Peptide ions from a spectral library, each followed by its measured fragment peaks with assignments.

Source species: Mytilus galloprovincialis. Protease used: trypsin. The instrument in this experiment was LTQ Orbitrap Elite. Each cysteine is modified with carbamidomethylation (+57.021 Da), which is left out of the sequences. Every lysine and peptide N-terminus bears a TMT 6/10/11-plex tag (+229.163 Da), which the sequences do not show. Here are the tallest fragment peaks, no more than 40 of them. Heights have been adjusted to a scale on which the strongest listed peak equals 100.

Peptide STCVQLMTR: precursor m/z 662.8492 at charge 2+
110.071	7	?
175.119	18	y1
188.160	4	?
230.170	34	tag ion
253.242	57	?
257.255	49	?
257.267	8	?
259.140	11	y2-NH3
259.274	74	?
317.201	4	b1
350.274	4	?
376.277	5	?
388.164	6	int CVQ
539.725	4	?
566.953	4	?
578.282	23	b3
591.829	4	?
649.352	9	a4
677.350	25	b4
700.847	4	?
716.965	4	?
747.408	4	y6
759.463	6	?
764.101	4	?
805.409	29	b5
814.864	4	?
816.100	4	?
836.357	4	?
907.446	6	y7
918.489	6	b6
969.832	4	?
1008.496	15	y8
1095.526	14	?
1149.537	11	?
1165.678	10	?
1166.565	27	?
1167.564	100	?
1169.570	33	?
1261.673	5	?
1283.859	5	?
Conf.: high

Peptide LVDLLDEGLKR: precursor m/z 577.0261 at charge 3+
110.071	6	?
175.118	20	y1
230.169	50	tag ion
253.241	62	?
257.254	74	?
261.267	100	?
315.259	12	a1
343.253	22	b1
442.322	8	b2
515.347	12	y2-NH3
557.348	80	b3
642.438	6	a4
670.430	37	b4
673.399	5	?
674.395	10	?
685.455	10	y4-NH3
702.482	7	y4
783.518	6	b5
831.520	7	y5
898.544	43	b6
929.520	9	y6-NH3
946.550	16	y6
1015.592	12	?
1042.607	7	y7-NH3
1059.628	16	y7
1084.601	11	b8
1161.817	5	?
1172.710	11	y8
1229.684	7	?
1270.712	5	y9-NH3
1287.739	21	y9
1386.803	10	y10
1397.786	15	?
1402.793	6	?
1412.805	13	?
1413.802	19	?
1414.805	24	?
1416.810	16	?
1418.814	10	?
1571.922	16	?
Conf.: high